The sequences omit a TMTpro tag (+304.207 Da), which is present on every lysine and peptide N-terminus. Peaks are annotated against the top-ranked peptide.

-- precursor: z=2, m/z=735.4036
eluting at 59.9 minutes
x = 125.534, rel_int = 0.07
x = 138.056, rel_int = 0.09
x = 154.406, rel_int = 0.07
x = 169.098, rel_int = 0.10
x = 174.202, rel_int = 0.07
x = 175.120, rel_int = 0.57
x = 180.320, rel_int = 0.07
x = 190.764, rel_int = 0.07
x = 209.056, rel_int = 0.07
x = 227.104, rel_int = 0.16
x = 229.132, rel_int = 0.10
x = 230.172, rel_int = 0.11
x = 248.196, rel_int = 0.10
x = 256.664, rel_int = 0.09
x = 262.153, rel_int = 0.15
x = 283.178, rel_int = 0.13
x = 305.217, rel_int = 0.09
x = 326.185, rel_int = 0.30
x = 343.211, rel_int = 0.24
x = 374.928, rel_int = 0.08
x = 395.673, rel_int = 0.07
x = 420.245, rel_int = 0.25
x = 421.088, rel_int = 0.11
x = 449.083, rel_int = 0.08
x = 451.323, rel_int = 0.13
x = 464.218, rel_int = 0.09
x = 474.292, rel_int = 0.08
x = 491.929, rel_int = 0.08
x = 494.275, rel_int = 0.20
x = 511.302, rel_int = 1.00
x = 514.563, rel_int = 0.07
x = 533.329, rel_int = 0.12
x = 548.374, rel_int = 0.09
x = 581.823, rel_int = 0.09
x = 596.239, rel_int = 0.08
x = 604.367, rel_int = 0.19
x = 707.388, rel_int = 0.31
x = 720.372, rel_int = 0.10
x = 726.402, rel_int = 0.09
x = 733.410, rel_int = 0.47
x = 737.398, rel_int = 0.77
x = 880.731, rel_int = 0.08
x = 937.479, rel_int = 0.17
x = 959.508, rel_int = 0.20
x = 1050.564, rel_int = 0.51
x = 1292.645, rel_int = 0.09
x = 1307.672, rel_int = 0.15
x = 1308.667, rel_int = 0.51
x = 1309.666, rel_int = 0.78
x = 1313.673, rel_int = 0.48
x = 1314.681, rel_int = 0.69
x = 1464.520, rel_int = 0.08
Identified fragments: 169.098 is PA internal, 175.120 is y1+, 227.104 is EP internal, 229.132 is y2-NH3+, 305.217 is cleaved tag, 326.185 is y3-NH3+, 343.211 is y3+, 420.245 is b1+, 494.275 is y5-NH3+, 511.302 is y5+, 533.329 is b2+, 604.367 is b3+, 720.372 is y7-NH3+, 726.402 is precursor-H2O++, 733.410 is b4+, 737.398 is y7+, 937.479 is y9+, 959.508 is b6+, 1050.564 is y10+
Plausible peptides:
1. DLAEPEPAPAR, 99%
Modifications: only the fixed ones; Calculated monoisotopic mass: 1468.7846 Da; Precursor mass error: +5.4 ppm; Intensity explained: 51%; Backbone bonds with an ion: 7 of 10; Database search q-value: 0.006; Taxon: Mus musculus; Order not shown by the fragments: P5-E6, P7-A8, P9-A10

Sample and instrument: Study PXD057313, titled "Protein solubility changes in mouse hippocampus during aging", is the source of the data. Organism of origin: Mus musculus. Hippocampal tissue fractions run on short gels, in-gel trypsin digestion, TMT18-plex labelling, pooled, basic pH RP fractionation, nano C18 90 min gradient LC-MS/MS on Orbitrap Exploris 480, data-dependent HCD. The sample: run type: fraction series; material: hippocampus; fraction: 11. Proteolysis was carried out with trypsin. Acquisition: HCD on Orbitrap Exploris 480.